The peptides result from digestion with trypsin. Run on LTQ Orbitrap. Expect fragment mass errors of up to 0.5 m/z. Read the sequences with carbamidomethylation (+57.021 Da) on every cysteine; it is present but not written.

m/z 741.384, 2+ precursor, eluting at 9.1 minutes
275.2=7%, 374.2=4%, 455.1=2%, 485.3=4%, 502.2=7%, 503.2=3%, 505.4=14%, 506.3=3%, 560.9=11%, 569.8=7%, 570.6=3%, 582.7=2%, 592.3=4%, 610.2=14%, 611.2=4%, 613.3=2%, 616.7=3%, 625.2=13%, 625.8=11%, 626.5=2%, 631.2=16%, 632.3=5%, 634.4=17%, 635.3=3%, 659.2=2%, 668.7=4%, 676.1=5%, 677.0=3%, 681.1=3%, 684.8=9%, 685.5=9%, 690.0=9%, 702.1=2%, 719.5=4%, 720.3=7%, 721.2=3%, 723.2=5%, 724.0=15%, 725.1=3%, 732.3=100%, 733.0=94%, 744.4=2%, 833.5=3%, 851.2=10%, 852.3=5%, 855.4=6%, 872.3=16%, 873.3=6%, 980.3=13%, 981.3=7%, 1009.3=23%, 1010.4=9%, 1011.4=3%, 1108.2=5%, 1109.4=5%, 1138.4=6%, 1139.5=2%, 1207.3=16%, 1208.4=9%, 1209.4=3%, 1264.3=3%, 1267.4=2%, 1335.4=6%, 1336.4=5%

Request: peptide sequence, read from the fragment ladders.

Precursor m/z 741.384, charge 2+, neutral mass 1480.753 Da.

With water plus a proton (19.018) as the starting point, the y ladder from the C-terminus reads:
y? 275.2: +256.2 = a gap consistent with K/Q + K/Q
y? 374.2: +99.0 = V
y? 502.2: +128.0 = K/Q
y? 631.2: +129.0 = E
y? 744.4: +113.2 = L/I
y? 872.3: +127.9 = K/Q
y? 1009.3: +137.0 = H
y? 1138.4: +129.1 = E
y? 1267.4: +129.0 = E
Between the last y ion and the whole peptide (MH+): 214.4 = perhaps D + V, or L/I + T (order unknown)

b ions, from the N-terminus, starting at a proton (1.007):
b? 610.2: +609.2 = a stretch of undetermined residues
b? 851.2: +241.0 = perhaps K/Q + L/I (order unknown)
b? 980.3: +129.1 = E
b? 1207.3: +227.0 = perhaps A + R, or K/Q + V, or L/I + N (order unknown)
b? 1264.3: +57.0 = G
b? 1335.4: +71.1 = A
MH+ minus water minus the last b ion: 128.4 = K/Q

The steps fix [gap 214.4]EEH(K/Q)LE(K/Q)VGA(K/Q), where a mass stands for residues that they leave open. I and L are not distinguished.

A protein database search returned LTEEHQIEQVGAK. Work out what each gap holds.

214.4 Da is LT, whose residues add up to 214.132.
Its calculated mass is 1480.752 Da, and the precursor gives 1480.753.

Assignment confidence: secure
Fragment assignments:
275.2 → y3
374.2 → y4
455.1 → b4-H2O
502.2 → y5
503.2 → y5 M+1
505.4 → y9 2+
560.9 → y10-H2O 2+
569.8 → y10 2+
592.3 → b5-H2O
610.2 → b5
611.2 → b5 M+1
613.3 → y6-H2O
625.2 → y11-H2O 2+
631.2 → y6
632.3 → y6 M+1
634.4 → y11 2+
684.8 → y12 2+
732.3 → precursor-H2O 2+
744.4 → y7
851.2 → b7
852.3 → b7 M+1
855.4 → y8-NH3
872.3 → y8
873.3 → y8 M+1
980.3 → b8
981.3 → b8 M+1
1009.3 → y9
1010.4 → y9 M+1
1138.4 → y10
1139.5 → y10 M+1
1207.3 → b10
1208.4 → b10 M+1
1264.3 → b11
1267.4 → y11
1335.4 → b12
1336.4 → b12 M+1